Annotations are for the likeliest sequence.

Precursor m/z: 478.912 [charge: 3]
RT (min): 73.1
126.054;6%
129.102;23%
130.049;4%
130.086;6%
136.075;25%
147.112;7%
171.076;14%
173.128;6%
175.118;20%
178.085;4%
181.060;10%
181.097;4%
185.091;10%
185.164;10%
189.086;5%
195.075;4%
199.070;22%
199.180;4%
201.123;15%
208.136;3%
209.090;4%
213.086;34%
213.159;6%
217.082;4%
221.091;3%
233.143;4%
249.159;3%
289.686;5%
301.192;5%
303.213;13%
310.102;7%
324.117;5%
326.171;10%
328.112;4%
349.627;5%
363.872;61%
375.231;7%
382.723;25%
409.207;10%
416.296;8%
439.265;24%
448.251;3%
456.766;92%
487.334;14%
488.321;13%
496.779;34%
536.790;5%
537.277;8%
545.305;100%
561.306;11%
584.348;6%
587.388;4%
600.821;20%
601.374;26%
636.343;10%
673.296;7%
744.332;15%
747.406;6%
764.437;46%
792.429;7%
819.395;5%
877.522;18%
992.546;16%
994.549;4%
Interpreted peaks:
* 175.118 = y1 +R
* 303.213 = y2 +K
* 416.296 = y3 +I
* 487.334 = y4 +A
* 601.374 = y5 +N
* 301.192 = y5(2+)
* 764.437 = y6 +Y
* 382.723 = y6(2+)
* 877.522 = y7 +I
* 439.265 = y7(2+)
* 992.546 = y8 +D
* 496.779 = y8(2+)
* 545.305 = y9(2+) +P
* 363.872 = y9(3+)
* 217.082 = b2 +ES
* 584.348 = y5-17
* 747.406 = y6-17
* 536.790 = y9-17(2+)
* 600.821 = y10-18(2+)
* 199.070 = b2-18
* 328.112 = b3-18
* 189.086 = a2
* 185.091 = internal PD-28
* 213.086 = internal PD
* 326.171 = internal PDI
* 136.075 = imm Y
Ranked matches:
* ESEPDIYNAIKR - almost certain, 99%
PTMs: none | Calculated monoisotopic mass: 1433.7151 Da | Explained intensity: 61% | Bonds covered: 10 of 11 | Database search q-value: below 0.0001 | Organism: [Clostridium] asparagiforme | Measured neutral mass: 1433.714 Da | Order taken from the database: E1-S2

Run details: Experimental condition: material: cell lysate; treatment: vehicle (DMSO); time: 4 h. Cleaved with trypsin. The data come from Orbitrap Fusion.